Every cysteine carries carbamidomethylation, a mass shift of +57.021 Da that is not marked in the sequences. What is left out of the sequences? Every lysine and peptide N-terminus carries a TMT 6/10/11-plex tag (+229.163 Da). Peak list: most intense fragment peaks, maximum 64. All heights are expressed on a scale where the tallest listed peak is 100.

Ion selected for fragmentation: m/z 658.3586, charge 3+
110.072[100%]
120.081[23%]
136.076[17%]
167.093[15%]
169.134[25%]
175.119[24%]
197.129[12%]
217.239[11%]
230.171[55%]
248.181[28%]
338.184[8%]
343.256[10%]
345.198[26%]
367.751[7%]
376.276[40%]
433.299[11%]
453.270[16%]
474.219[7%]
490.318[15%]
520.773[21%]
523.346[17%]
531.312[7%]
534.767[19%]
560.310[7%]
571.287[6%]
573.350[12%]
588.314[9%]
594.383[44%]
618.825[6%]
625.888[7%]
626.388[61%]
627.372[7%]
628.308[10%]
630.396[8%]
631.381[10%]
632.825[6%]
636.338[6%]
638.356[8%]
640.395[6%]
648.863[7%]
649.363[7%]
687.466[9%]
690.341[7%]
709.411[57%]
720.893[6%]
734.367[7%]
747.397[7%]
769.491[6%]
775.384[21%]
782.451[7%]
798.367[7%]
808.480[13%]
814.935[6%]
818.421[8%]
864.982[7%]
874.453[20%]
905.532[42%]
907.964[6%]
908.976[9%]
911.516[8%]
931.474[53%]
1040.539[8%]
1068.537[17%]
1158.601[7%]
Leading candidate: DPEGFVGHPVN[+0.9840]AFK
Match confidence: 0.99
Competing matches: nothing close
Modifications: deamidation on N11
Molecular formula: C86[13C]8H139N19[15N]2O25
Calculated mass: 1972.0460 Da
Mass error: +4.0 ppm
Explained intensity: 59%
Protein: Prolyl 4-hydroxylase subunit alpha-1 (P4ha1, P54001)
Order taken from the database: P2-G4
Peak assignments: 110.072 = Imm-H, 120.081 = Imm-F, 169.134 = internal-PV-CO, 197.129 = internal-PV, 230.171 = cleaved tag, 345.198 = b1, 376.276 = y1, 453.270 = y6(2+), 523.346 = y2, 534.767 = b8(2+), 594.383 = y3, 628.308 = b4, 632.825 = b10(2+), 690.341 = b11(2+), 709.411 = y4, 775.384 = b5, 808.480 = y5, 814.935 = y13(2+), 874.453 = b6, 905.532 = y6, 931.474 = b7, 1040.539 = a8, 1068.537 = b8

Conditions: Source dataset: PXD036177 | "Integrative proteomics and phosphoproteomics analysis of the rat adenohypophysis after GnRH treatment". Sample organism: Rattus norvegicus. Proteolysis was carried out with trypsin. Measured on Q Exactive HF (HCD).